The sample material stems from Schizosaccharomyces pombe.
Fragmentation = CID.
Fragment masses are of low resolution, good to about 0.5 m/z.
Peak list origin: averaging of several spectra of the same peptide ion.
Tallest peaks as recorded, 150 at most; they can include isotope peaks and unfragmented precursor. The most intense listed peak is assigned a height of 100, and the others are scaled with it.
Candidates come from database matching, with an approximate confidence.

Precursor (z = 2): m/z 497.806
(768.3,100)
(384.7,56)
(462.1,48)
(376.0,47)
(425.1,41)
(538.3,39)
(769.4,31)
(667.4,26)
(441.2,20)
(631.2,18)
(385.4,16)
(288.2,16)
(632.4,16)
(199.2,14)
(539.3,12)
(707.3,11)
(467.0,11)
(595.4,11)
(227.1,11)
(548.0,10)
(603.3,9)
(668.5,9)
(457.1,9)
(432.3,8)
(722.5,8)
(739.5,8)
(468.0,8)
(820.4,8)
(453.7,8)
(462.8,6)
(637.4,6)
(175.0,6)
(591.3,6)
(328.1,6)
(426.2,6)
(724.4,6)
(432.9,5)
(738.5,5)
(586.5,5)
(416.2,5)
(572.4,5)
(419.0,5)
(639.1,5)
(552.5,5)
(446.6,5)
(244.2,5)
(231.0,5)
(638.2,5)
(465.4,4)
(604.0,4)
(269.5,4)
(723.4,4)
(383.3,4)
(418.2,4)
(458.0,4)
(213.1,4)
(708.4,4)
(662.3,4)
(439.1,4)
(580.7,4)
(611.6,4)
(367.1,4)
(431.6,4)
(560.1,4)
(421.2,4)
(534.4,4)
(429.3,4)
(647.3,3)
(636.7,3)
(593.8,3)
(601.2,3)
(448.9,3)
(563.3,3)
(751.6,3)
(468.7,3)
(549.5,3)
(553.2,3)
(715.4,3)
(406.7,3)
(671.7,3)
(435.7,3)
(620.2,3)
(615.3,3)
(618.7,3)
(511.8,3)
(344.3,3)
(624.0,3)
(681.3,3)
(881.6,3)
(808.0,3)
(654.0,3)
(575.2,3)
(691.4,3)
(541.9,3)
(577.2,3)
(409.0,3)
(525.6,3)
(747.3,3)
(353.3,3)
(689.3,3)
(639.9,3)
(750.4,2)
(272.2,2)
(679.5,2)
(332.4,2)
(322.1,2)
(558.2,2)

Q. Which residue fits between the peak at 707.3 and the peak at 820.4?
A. The gap is 113.1, which matches leucine or isoleucine (L/I), residue mass 113.1.

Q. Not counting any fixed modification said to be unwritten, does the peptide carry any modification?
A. Modifications to report: none.

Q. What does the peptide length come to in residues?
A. 8 residues in total.

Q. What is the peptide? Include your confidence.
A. LLTELHLR (prob. 0.99)

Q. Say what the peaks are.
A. y1 = 175.0, y2 = 288.2, y3 = 425.1, y4 = 538.3, y5 = 667.4, y6 = 768.3, y6²⁺ = 384.7, y7²⁺ = 441.2, b2 = 227.1, b3 = 328.1, b4 = 457.1, b6 = 707.3, b7 = 820.4, y7-H2O²⁺ = 432.3, b6-H2O = 689.3, a2 = 199.2, y3+i = 426.2, y4+i = 539.3, y5+i = 668.5, b6+i = 708.4, y6+i = 769.4

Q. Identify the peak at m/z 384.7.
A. The ion observed at m/z 384.7 is y6²⁺. It represents the last 6 residues (TELHLR), charge 2+.

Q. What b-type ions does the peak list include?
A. b2, b3, b4, b6 and b7.

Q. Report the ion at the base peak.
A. Ion y6 is the peak at m/z 768.3: the last 6 residues (TELHLR), charge 1+.

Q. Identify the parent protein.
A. Probable U3 small nucleolar RNA-associated protein 7 (utp7, Q9P4X3), residues 135 to 142.